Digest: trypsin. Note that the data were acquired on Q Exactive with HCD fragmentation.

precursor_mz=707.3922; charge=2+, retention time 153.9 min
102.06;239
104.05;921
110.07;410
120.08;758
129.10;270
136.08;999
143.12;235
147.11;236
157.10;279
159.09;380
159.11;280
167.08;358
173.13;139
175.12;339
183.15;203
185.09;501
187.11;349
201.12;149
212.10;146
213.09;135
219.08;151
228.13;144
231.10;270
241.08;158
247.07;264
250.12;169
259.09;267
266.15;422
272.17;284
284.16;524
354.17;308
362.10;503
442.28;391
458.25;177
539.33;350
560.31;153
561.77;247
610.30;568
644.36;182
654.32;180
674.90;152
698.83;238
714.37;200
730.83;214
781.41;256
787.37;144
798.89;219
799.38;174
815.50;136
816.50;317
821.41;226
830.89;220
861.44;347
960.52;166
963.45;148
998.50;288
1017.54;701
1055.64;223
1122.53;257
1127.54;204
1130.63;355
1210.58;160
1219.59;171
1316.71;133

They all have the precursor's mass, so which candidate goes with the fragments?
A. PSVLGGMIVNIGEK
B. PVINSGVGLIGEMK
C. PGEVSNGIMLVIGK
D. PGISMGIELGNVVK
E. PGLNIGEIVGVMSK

PSVLGGMIVNIGEK, option A. Looking at matched b and y ions, we get 6 for A, 2 for B, 3 for C, 2 for D and 2 for E.

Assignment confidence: confident
Peak identities:
  102.06 Imm-E
  104.05 Imm-M
  129.10 y1-18
  147.11 y1
  157.10 a2
  167.08 b2-18
  185.09 b2
  228.13 int(LGG)
  266.15 b3-18
  284.16 b3
  960.52 y9
  1017.54 y10
  1130.63 y11